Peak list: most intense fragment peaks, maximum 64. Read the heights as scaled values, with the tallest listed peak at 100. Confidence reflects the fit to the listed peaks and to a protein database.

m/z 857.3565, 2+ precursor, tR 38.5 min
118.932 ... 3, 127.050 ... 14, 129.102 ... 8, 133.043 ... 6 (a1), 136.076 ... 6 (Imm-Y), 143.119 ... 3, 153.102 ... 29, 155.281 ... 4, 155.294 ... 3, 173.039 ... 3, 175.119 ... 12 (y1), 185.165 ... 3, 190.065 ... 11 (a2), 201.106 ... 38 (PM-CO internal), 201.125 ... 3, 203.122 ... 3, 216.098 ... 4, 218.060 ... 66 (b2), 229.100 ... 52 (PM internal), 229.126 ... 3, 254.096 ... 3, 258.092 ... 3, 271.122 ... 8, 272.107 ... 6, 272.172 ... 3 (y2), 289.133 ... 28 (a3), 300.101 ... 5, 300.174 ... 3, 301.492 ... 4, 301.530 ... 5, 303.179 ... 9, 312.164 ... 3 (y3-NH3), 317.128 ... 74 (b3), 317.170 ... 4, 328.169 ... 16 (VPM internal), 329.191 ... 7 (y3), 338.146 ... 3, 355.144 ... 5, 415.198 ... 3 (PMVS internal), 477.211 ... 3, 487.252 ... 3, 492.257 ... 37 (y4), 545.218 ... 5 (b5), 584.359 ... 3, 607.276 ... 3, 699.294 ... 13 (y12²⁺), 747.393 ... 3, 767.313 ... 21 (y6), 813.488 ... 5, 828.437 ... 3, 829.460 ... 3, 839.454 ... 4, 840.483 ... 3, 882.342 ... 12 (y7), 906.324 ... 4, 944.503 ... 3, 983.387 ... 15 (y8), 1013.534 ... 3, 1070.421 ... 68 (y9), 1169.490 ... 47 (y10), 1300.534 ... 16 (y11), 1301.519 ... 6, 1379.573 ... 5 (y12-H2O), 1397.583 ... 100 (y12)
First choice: C[+57.0215]GVPMVSTDC[+57.0215]DYGPR
Confidence: high, 99%
Modifications: carbamidomethylation on C1 and carbamidomethylation on C10
Molecular formula: C69H108N20O25S3
Calculated mass: 1712.6957 Da
Precursor mass error: +1.6 ppm
Intensity explained: 78%
Backbone bonds with an ion: 12 of 14
Organism: Streptomyces peucetius

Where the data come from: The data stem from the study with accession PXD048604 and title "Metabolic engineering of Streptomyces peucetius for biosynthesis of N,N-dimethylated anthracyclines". The sample derives from Streptomyces peucetius subsp. caesius. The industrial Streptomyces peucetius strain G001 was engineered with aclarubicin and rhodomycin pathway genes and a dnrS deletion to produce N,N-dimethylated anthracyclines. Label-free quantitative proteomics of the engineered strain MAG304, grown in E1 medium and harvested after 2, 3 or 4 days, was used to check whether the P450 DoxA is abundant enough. Protein digestion was performed with trypsin. Acquired on Q Exactive HF with HCD.